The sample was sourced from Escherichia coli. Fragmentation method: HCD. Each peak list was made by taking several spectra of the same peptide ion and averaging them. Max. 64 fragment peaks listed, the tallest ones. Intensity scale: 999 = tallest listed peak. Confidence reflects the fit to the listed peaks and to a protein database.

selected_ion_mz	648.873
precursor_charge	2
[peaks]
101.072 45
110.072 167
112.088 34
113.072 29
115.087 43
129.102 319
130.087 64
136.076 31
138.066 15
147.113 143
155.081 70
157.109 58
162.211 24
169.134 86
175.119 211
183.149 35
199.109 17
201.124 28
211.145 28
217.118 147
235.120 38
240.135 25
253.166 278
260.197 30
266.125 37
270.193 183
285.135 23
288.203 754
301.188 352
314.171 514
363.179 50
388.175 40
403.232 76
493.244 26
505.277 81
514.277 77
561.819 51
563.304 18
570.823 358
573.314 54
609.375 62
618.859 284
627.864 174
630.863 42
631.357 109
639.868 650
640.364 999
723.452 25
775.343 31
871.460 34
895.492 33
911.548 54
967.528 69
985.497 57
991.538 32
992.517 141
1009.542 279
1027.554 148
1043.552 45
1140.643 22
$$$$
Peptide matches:
#1 LRPLEREDLR, 99%
Modifications: none; Formula: C55H97N19O17; Calculated monoisotopic mass: 1295.7310 Da; Explained intensity: 53%; Bonds covered: 5 of 9; From protein: Spermidine N(1)-acetyltransferase (speG, P0A951); Location: 9-18; Stretches of unproven order: L1-R2, P3-E5, R6-E7
Annotation: 640.364 [parent-NH3++], 288.203 [y2+], 639.868 [parent-H2O++], 1009.542 [b8+], 253.166 [b2-NH3+], 175.119 [y1+], 270.193 [b2+], 1027.554 [y8+], 992.517 [b8-NH3+], 505.277 [b8++], 514.277 [y8++], 403.232 [y3+], 609.375 [b5+], 157.109 [y1-H2O+], 561.819 [b9++], 183.149 [internal-PL-CO], 112.088 [imm(R-NH3)], 991.538 [b8-H2O+], 211.145 [internal-PL]